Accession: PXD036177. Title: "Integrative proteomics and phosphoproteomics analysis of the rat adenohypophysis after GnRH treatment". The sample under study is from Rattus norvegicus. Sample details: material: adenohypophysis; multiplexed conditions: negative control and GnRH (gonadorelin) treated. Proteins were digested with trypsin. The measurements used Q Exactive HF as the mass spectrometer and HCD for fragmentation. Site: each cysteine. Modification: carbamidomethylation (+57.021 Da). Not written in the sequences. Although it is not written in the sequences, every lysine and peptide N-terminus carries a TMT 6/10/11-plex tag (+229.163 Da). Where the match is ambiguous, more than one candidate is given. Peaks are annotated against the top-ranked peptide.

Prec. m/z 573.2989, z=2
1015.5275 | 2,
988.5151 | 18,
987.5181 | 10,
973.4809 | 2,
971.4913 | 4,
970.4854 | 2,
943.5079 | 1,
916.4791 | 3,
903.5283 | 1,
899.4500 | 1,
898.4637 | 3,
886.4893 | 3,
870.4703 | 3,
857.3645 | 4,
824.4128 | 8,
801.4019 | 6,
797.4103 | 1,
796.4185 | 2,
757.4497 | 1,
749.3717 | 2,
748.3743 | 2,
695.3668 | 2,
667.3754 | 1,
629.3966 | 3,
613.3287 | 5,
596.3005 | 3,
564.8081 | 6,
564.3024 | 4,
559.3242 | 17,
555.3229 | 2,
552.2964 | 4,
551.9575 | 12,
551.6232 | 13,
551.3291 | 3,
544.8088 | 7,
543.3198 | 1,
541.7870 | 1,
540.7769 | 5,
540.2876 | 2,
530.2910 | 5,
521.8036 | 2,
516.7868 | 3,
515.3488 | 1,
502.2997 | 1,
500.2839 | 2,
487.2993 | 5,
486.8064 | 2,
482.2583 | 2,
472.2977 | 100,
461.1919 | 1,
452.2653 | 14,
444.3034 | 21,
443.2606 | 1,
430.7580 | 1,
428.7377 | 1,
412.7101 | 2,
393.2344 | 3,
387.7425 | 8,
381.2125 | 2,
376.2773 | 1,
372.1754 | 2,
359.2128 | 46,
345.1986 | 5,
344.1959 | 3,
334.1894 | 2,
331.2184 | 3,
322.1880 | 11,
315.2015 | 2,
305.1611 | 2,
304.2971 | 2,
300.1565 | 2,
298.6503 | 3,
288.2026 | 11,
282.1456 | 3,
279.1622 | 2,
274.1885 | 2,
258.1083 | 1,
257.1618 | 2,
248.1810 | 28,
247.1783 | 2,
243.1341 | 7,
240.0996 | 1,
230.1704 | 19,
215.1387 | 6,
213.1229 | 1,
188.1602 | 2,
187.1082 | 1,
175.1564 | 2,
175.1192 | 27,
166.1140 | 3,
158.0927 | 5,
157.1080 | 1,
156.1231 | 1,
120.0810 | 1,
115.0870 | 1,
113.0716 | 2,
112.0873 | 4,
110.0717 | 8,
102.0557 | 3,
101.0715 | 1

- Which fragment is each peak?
  175.1192 [y1 +R], 322.1880 [y2 +F], 801.4019 [y6], 345.1986 [b1 +D], 482.2583 [b2 +H], 596.3005 [b3 +N], 695.3668 [b4 +V], 824.4128 [b5 +E], 412.7101 [b5²⁺], 157.1080 [y1-H2O], 158.0927 [y1-NH3], 305.1611 [y2-NH3], 667.3754 [a4], 796.4185 [a5], 102.0557 [immonium E], 110.0717 [immonium H], 112.0873 [immonium R-NH3], 120.0810 [immonium F], 230.1704 [tag ion]

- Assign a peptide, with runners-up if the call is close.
  DHNVEFR (99%)

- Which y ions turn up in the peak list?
  y1, y2 and y6.

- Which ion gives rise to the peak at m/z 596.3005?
  It is b3 at m/z 596.3005: the first 3 residues (DHN), charge 1+.

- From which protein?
  Large ribosomal subunit protein uL22m (Mrpl22, P0C2C0), residues 125 to 131.

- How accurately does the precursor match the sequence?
  The calculated m/z is 573.2987, so the error is +0.4 ppm.